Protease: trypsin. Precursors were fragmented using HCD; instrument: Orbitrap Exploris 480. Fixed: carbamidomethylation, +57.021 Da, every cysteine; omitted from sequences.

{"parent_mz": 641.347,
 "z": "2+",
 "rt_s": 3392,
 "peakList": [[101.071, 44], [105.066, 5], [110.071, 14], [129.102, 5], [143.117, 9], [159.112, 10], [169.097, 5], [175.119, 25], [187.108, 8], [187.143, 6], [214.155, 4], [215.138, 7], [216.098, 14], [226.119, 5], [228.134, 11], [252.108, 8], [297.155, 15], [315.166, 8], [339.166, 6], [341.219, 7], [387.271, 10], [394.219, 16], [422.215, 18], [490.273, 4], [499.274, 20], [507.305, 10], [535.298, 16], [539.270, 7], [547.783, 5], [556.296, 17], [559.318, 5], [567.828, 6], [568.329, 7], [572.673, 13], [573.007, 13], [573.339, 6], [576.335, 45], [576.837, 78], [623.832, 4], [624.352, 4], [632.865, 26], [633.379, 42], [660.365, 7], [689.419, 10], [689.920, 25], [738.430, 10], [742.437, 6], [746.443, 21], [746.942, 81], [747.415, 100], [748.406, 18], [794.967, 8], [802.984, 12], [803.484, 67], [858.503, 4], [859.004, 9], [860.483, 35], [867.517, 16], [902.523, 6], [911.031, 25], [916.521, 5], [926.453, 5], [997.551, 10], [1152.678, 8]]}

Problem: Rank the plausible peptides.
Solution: GINHISTGDVLR, firm, 99%

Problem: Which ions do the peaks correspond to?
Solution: [(110.071, "immonium H"), (143.117, "a2"), (175.119, "y1"), (387.271, "y3"), (394.219, "a4"), (422.215, "b4"), (490.273, "y9-H2O++"), (499.274, "y9++"), (507.305, "a5"), (535.298, "b5"), (547.783, "y10-NH3++"), (556.296, "y10++"), (559.318, "y5"), (660.365, "y6"), (860.483, "y8"), (997.551, "y9")]

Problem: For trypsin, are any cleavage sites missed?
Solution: Count: 0.

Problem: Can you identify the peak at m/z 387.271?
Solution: m/z 387.271 represents y3, namely the last 3 residues (VLR), charge 1+.

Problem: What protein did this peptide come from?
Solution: Adenylate kinase (adk, Q89ZJ0, Bacteroides thetaiotaomicron), residues 26 to 37 (other genes whose proteins hold it: 2).

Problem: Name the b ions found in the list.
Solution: b4 and b5.